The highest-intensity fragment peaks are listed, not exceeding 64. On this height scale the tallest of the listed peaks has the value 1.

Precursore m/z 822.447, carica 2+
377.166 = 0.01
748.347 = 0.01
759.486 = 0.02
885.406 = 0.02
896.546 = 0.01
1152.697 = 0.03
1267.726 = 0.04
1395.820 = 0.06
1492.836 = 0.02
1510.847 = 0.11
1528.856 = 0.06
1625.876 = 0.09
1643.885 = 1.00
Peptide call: FTRILKHGAKDKDD [probable]
Modified residues: none | Chemical formula: C72H118N22O22 | Monoisotopic mass: 1642.8791 Da | Matched intensity: 90% | Stretches of unproven order: F1-K6, G8-K10
Marked peaks: precursor = 1643.885, b13 = 1510.847, b12 = 1395.820, b11 = 1267.726, b10 = 1152.697, b13-18 = 1492.836, b6 = 759.486, y8 = 885.406, b7 = 896.546, y7 = 748.347, y3 = 377.166

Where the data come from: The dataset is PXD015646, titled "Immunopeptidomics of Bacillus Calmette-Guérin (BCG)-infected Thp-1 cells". PMA-differentiated THP-1 cells infected with BCG-GFP; lysis, immunoprecipitation with W6/32 (HLA class I), acid elution, RP-HPLC cleanup into two pooled fractions (odd/even); nanoLC-MS/MS on Orbitrap Fusion Lumos, HCD, searched with no enzyme specificity. Note that the peptides were measured with no protease digestion. Source instrument: Orbitrap Fusion Lumos.